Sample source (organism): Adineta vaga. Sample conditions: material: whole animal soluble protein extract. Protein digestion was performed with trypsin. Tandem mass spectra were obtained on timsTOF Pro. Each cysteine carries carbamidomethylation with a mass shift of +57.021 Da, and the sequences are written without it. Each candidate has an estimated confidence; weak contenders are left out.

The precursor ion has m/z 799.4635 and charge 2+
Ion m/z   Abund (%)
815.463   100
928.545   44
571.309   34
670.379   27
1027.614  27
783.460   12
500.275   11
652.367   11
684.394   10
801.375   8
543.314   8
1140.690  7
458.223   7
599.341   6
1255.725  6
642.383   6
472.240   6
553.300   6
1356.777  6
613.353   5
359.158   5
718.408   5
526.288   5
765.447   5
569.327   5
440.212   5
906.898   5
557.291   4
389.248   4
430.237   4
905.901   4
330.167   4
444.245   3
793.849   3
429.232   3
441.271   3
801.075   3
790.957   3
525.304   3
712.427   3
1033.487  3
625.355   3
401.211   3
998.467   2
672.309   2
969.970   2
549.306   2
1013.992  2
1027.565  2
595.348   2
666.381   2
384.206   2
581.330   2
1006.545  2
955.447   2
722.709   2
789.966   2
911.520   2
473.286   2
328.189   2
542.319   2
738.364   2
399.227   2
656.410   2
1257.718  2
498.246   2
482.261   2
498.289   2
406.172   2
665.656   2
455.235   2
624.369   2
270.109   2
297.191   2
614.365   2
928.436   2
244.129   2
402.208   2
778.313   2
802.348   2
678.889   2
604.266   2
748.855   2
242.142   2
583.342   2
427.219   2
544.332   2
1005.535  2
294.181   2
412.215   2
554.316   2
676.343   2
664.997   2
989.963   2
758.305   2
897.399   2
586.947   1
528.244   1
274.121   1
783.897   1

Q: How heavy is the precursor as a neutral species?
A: 1596.912 Da = 2 × (m/z − 1.00728).

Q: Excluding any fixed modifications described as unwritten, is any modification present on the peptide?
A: No, none to report.

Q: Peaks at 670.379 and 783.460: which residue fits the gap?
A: For a gap of 113.081, the match is leucine or isoleucine (L/I), with residue mass 113.084.

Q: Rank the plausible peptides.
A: VAATDLVIPTIDTIR, 99%

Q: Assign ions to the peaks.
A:
int(AAT): 244.129
int(DLV): 328.189
int(TDL): 330.167
int(AATD): 359.158
y3: 389.248
y7-18^2+: 399.227
int(PTID): 427.219
int(TDLV): 429.232
b5-18: 440.212
int(DLVI): 441.271
b5: 458.223
a6: 543.314
b6-18: 553.300
b6: 571.309
a7: 642.383
b7-18: 652.367
b7: 670.379
y12^2+: 678.889
y6: 718.408
b8-18: 765.447
b8: 783.460
y7: 815.463
y8-17: 911.520
y8: 928.545
y9: 1027.614
y10: 1140.690
y11: 1255.725
y12: 1356.777

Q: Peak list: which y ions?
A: y3, y6, y7, y8, y9, y10, y11 and y12.

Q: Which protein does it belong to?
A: Dynein heavy chain, cytoplasmic (EDS130_LOCUS21755, A0A814RNX3, Adineta ricciae), residues 2588 to 2602; the same sequence is also encoded elsewhere (other genes: 8).

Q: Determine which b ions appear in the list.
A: b5, b6, b7 and b8.

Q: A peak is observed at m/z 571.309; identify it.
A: m/z 571.309 is b6: the first 6 residues (VAATDL), charge 1+.